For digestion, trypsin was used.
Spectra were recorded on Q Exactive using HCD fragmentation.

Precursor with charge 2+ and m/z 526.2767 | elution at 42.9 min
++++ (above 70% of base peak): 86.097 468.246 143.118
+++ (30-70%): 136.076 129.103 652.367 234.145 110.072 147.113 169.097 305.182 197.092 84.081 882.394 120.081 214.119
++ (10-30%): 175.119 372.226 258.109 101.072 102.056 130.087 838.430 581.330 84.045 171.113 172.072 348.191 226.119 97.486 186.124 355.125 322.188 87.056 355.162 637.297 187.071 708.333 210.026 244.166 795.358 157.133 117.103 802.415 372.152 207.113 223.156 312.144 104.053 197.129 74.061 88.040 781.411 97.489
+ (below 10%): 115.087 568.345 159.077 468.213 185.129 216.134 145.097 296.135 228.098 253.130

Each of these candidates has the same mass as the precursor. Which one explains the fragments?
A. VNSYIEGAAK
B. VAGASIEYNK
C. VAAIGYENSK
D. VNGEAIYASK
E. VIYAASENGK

Option D, VNGEAIYASK. Matching b and y ions: 3 for A, 2 for B, 4 for C, 9 for D and 1 for E.

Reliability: secure
Ions assigned:
L/I immonium: 86.097
y4: 468.246
Y immonium: 136.076
y1-H2O: 129.103
y6: 652.367
y2: 234.145
y1: 147.113
y3: 305.182
b2-NH3: 197.092
K-NH3 immonium: 84.081
b2: 214.119
internal GEA: 258.109
E immonium: 102.056
y1-NH3: 130.087
y8: 838.430
y5: 581.330
E-H2O immonium: 84.045
internal AIY: 348.191
a2: 186.124
N immonium: 87.056
internal NGEA: 372.152
y7: 781.411
y2-H2O: 216.134
b3-H2O: 253.130